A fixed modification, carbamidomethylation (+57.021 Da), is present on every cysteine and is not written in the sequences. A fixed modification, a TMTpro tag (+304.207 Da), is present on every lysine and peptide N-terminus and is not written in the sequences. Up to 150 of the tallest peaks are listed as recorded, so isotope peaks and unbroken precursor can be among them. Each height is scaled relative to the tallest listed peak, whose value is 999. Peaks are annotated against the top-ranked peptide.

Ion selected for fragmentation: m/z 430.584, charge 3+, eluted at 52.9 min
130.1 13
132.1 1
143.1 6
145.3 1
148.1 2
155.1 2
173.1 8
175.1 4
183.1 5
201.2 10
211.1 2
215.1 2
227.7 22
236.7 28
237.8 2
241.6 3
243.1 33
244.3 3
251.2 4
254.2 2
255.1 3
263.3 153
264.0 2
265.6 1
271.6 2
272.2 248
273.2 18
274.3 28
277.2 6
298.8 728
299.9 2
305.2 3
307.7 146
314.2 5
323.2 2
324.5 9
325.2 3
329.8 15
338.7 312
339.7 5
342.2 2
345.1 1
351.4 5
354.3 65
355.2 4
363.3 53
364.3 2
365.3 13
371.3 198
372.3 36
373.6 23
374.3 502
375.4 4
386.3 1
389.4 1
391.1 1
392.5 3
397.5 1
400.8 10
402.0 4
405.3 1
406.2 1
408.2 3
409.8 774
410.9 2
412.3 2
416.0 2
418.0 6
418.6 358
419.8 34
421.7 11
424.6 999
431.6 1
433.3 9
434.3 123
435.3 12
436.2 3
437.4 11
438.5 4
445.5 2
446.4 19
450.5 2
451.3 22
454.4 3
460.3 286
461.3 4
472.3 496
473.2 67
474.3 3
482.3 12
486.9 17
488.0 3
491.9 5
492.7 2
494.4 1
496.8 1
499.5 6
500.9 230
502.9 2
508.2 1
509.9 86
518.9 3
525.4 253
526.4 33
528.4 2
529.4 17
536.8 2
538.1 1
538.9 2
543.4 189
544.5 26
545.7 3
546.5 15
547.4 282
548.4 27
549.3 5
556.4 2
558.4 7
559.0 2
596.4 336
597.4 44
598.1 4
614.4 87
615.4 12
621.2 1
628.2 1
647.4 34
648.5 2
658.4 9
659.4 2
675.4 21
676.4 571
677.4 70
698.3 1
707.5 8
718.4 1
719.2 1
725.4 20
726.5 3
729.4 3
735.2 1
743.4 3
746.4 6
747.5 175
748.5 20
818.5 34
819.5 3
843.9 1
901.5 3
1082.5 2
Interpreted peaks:
y2 +PR 272.2
y3 +V 371.3
y4 +T 472.3
y4(2+) 236.7
y5 +A 543.4
y6 +A 614.4
y6(2+) 307.7
b1 +E 434.3
b2 +L 547.4
b2(2+) 274.3
b3 +E 676.4
b3(2+) 338.7
b4 +A 747.5
b4(2+) 374.3
b5 +A 818.5
b5(2+) 409.8
b6(2+) +T 460.3
b7(2+) +V 509.9
y3-17 354.3
y4-18(2+) 227.7
y5-18 525.4
y5-18(2+) 263.3
y6-18(2+) 298.8
y7-18(2+) 363.3
b6-18(2+) 451.3
b7-18(2+) 500.9
precursor-18(3+) 424.6
y3-17 iso1 355.2
b1 iso1 435.3
y4 iso1 473.2
y5 iso1 544.5
b2 iso1 548.4
y6 iso1 615.4
b3 iso1 677.4
b4 iso1 748.5
b5 iso1 819.5
Rank 1: ELEAATVPR (prob. 0.99)
Chemical formula: C50[13C]7H97N13[15N]2O18
Share of listed intensity explained: 84%
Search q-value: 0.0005
Observed mass: 1288.730 Da
Residues the ladder does not order: P8-R9

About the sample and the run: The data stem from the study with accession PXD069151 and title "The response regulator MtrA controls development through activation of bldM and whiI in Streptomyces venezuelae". Organism: Streptomyces venezuelae. Mycelium from 5-day agar colonies lysed (SDS, French press, boiling), methanol/chloroform precipitated, trypsin digested, TMT16plex (12 channels) labelled, pooled, high-pH reversed-phase fractionated, analysed on Orbitrap Eclipse with RTS. The proteins underwent trypsin digestion. Fragmentation by CID; spectra measured on Orbitrap Eclipse. Fragment tolerance: 0.5 m/z.